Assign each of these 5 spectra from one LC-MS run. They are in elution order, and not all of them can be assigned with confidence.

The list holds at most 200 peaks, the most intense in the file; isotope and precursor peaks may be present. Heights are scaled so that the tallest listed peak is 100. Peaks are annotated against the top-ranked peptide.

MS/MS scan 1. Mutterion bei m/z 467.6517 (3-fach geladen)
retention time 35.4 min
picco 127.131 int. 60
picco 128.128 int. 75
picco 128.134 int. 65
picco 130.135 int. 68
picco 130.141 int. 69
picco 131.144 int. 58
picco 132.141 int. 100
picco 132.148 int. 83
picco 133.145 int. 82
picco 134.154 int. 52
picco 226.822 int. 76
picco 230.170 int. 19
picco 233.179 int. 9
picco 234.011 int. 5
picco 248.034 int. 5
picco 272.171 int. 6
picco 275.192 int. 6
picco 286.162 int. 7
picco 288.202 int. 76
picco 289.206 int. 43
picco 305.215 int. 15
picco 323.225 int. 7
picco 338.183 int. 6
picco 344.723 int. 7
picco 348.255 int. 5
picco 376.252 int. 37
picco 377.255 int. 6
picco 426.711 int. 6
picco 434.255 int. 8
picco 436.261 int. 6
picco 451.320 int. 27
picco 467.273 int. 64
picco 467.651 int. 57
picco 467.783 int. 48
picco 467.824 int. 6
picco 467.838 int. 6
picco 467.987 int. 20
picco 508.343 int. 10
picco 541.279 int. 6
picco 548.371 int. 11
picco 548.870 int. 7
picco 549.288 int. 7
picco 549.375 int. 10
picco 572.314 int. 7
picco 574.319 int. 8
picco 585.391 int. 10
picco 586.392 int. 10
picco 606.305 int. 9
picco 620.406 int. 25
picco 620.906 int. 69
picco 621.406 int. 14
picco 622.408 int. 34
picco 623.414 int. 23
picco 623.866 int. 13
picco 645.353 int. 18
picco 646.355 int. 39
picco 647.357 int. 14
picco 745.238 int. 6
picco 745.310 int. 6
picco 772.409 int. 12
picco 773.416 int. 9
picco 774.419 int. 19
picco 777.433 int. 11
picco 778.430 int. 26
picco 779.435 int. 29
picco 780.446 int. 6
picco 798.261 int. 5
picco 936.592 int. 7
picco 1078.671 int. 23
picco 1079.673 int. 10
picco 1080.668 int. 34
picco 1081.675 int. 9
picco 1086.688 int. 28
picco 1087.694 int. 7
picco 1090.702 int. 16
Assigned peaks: -
First choice: unidentified

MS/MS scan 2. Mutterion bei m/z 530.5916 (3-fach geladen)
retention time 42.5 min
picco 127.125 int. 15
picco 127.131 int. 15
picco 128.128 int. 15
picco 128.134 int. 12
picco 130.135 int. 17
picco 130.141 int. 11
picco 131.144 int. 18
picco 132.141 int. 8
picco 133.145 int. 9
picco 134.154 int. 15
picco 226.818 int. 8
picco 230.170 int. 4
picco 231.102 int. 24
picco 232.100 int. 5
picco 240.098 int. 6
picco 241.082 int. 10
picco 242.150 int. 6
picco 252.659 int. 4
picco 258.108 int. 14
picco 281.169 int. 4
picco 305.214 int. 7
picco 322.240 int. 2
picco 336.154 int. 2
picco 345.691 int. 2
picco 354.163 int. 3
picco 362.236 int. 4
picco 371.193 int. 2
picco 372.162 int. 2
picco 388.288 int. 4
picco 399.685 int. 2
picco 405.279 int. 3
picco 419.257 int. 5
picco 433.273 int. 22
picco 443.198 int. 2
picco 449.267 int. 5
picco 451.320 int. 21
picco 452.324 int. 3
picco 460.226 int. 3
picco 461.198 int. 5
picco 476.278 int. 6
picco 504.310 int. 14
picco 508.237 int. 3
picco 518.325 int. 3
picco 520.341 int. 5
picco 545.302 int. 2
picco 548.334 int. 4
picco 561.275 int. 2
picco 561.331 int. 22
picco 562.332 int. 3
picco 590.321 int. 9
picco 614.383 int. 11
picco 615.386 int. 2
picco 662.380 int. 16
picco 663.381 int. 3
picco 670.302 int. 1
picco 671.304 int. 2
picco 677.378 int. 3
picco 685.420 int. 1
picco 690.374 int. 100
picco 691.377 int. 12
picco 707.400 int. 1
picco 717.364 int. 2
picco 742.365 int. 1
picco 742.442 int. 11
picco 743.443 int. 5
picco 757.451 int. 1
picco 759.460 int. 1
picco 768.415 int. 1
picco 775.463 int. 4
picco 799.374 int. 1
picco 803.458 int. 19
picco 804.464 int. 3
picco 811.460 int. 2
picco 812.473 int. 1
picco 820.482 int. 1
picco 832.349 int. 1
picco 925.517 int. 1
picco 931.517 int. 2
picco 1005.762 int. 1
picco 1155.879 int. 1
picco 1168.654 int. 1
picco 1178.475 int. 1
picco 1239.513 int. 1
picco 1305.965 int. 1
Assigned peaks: -
First choice: none found

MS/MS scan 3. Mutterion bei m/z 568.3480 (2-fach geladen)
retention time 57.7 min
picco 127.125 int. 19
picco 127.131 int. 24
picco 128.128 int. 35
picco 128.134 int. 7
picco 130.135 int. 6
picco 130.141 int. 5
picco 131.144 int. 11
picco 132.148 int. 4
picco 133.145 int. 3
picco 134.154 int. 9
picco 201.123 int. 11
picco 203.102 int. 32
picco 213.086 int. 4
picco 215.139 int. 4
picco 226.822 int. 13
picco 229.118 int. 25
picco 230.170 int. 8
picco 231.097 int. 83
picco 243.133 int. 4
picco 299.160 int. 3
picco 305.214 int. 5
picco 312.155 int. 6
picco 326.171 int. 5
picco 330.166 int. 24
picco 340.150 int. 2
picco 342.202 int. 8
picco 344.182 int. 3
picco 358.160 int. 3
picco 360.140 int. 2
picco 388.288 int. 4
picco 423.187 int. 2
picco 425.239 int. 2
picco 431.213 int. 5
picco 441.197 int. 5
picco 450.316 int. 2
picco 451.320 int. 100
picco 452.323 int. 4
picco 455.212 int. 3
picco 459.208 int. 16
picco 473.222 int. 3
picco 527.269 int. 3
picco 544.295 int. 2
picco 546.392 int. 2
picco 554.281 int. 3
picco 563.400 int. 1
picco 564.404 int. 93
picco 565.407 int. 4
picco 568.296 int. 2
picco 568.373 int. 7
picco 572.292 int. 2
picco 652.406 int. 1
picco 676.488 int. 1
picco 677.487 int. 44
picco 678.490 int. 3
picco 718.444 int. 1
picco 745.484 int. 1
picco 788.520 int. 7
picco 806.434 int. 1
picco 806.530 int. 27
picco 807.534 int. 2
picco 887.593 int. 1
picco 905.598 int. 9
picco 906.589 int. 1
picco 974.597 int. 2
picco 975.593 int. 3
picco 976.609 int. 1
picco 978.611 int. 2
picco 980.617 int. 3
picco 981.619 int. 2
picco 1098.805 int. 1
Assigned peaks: reporter at 127.125 | reporter at 127.131 | reporter at 128.128 | reporter at 128.134 | reporter at 130.135 | reporter at 130.141 | reporter at 131.144 | reporter at 132.148 | reporter at 133.145 | reporter at 134.154 | intact tag at 305.214 | b3-H2O at 326.171 | int. EVL at 342.202 | b3 at 344.182 | y1 at 451.320 | y1 isotope at 452.323 | b4-H2O at 455.212 | b4 at 473.222 | a5 at 544.295 | y2-H2O at 546.392 | b5-H2O at 554.281 | y2 at 564.404 | y2 isotope at 565.407 | b5 at 572.292
First choice: [Acetyl]-ITSEVLK[TMTpro]
Confidence: 60%
Lower-ranked matches: none

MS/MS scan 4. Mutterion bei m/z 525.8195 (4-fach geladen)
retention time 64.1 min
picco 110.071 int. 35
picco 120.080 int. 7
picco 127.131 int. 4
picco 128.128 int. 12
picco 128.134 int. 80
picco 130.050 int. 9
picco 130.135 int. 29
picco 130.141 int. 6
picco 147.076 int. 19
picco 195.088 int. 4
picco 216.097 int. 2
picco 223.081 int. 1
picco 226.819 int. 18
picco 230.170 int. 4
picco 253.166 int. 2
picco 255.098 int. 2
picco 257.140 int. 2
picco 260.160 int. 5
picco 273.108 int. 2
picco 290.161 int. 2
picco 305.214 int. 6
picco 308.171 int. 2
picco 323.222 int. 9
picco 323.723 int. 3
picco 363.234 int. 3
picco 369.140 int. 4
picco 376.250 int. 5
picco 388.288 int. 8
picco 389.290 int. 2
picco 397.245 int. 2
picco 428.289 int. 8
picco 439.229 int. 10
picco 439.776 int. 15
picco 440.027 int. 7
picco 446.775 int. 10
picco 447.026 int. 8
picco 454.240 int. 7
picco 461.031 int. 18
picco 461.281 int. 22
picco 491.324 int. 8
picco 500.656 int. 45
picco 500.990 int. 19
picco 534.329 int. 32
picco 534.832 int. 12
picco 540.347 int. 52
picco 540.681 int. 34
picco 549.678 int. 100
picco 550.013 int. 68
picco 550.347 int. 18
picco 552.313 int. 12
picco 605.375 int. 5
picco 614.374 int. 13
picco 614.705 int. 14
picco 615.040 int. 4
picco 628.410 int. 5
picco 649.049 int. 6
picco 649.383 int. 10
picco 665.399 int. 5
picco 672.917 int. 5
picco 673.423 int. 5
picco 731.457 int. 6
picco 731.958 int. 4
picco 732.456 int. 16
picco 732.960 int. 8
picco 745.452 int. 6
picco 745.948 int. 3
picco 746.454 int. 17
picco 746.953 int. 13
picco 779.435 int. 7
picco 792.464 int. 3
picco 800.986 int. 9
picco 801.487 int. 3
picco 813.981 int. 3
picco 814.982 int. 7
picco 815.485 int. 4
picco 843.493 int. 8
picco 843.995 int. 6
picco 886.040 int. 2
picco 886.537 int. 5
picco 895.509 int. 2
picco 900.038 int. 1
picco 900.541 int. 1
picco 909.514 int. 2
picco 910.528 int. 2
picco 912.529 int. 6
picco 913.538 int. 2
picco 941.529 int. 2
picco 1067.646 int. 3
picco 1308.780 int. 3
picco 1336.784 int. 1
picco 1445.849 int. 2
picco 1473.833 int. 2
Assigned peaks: -
First choice: not identified

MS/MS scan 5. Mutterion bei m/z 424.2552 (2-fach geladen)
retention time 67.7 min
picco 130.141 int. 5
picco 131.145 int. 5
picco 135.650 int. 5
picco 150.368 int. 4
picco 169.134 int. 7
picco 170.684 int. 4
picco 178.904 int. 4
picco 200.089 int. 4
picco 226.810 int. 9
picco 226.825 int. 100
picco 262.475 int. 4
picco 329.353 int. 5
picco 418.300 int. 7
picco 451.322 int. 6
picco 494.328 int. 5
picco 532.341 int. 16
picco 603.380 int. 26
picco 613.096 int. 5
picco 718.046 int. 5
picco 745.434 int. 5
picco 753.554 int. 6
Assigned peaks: -
First choice: unidentified

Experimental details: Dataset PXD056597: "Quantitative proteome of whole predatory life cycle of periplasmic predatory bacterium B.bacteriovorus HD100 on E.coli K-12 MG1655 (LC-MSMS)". The analysed material came from Bdellovibrio bacteriovorus HD100. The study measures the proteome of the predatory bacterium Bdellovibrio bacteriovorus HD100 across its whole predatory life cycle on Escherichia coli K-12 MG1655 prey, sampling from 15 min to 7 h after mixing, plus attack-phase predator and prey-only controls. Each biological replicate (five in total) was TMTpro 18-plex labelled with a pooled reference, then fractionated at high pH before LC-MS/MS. Conditions of this sample: strain: HD100 and K-12 MG1655; material: cell pellet; genotype: wild type; medium: Ca/HEPES buffer. Enzyme used for proteolysis: trypsin. Acquired on Orbitrap Fusion Lumos.